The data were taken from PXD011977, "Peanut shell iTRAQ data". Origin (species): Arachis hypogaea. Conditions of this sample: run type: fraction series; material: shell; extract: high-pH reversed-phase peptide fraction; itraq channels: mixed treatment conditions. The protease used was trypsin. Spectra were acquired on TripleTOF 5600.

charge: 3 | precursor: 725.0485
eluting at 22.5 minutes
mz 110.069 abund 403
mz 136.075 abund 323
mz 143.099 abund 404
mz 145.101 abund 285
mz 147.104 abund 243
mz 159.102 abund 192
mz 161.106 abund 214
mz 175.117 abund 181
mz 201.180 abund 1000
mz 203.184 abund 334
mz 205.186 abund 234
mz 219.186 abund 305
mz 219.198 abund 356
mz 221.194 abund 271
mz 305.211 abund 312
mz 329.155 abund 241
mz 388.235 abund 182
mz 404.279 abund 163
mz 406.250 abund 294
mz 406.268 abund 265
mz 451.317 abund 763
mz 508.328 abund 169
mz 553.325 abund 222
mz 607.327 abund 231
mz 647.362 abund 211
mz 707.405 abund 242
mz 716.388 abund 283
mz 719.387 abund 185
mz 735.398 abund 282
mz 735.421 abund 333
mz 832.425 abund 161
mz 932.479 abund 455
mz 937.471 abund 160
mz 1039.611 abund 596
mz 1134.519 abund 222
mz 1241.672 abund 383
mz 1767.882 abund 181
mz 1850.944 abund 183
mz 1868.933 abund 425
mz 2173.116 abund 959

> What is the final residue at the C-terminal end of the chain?
K, that is, lysine.

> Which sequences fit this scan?
(+304.21)-TFYTDSN(+0.98)GRDFIK(+304.21)
P(correct): 99%

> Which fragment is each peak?
| m/z | ion |
|---|---|
| 136.075 | imm. Y |
| 305.211 | intact tag |
| 329.155 | int N(+0.98)GR |
| 451.317 | y1 |
| 553.325 | b2 |
| 716.388 | b3 |
| 1039.611 | y6 |
| 1134.519 | b7 |
| 1241.672 | y8 |
| 1767.882 | y12 |
| 2173.116 | precursor |

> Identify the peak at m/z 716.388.
Identity of m/z 716.388: b3 - the first 3 residues (TFY), charge 1+.

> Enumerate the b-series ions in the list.
b2, b3 and b7.

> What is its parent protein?
Alpha-mannosidase (Ahy_A06g029474, A0A445CTA4), residues 734 to 746; number of other genes with the same peptide: 2.